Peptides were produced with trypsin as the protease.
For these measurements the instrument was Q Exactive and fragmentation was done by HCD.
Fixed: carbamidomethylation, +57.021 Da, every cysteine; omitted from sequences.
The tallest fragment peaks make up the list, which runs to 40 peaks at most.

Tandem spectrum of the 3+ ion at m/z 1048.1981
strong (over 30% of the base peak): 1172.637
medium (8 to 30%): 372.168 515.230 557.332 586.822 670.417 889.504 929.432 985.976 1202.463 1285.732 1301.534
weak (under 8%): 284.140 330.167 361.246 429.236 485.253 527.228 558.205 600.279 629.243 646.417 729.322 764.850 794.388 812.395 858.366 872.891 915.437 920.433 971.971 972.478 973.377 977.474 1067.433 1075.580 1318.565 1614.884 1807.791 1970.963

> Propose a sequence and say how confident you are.
YAHLDEEDNDVKVSELIPWGADATITLK [0.99]

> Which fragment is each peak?
ion	m/z
y3	361.25
y6	646.42
y9	889.50
y10	1075.58
y11	1172.64
y11^2	586.82
y12	1285.73
y15	1614.88
b3	372.17
b4	485.25
b5	600.28
b6	729.32
b7	858.37
b10	1202.46
b11	1301.53
b13^2	764.85
b15^2	872.89
b16^2	929.43
b17^2	985.98
b16-H2O^2	920.43
internal PW	284.14
internal SEL	330.17
internal VSEL	429.24
internal PWGAD	527.23

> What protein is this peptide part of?
Fascin (NEMVEDRAFT_v1g182068, A7RUD3), residues 141 to 168.

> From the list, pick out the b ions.
b3, b4, b5, b6, b7, b10, b11, b13, b15, b16 and b17.